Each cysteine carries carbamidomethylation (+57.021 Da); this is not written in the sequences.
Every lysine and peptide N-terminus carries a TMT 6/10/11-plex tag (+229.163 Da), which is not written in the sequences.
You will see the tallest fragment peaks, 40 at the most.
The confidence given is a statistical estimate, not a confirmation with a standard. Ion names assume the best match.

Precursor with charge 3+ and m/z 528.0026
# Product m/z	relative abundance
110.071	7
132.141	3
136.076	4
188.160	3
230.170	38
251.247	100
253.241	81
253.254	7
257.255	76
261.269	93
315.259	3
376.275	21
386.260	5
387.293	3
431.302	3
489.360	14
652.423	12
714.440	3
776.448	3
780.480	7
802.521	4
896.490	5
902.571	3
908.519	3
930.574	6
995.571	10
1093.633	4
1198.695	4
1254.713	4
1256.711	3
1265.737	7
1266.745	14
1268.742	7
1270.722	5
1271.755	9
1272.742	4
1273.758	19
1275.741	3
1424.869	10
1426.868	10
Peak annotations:
m/z 376.275: y1
m/z 489.360: y2
m/z 652.423: y3
m/z 780.480: y4
m/z 995.571: y6
m/z 802.521: b3
m/z 930.574: b4
m/z 1093.633: b5
m/z 136.076: imm(Y)
m/z 230.170: tag ion
Plausible peptides:
#1 KSQQYLK (0.90)
Mods: only the fixed ones; Formula: C64[13C]12H127N14[15N]3O18; Intensity explained: 19%; Bonds covered: 5 of 6; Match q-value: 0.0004; Protein: Myosin VI (MGAL_10B023042, A0A8B6H0Z6); Residues: 297-303; Observed mass: 1580.986 Da

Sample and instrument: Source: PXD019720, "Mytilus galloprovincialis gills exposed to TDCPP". Sample organism: Mytilus galloprovincialis. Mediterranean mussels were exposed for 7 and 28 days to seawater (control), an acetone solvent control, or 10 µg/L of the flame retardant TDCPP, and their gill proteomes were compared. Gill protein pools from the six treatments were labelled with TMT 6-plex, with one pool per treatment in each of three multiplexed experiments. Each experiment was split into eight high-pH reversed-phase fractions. The sample: run type: fraction series; material: gills; mixed conditions: control, solvent control (acetone) and TDCPP 10 µg/L at 7 and 28 days; extract: high pH reversed-phase peptide fraction; fraction: fraction 7. Proteolysis: trypsin. Spectra were acquired on LTQ Orbitrap Elite.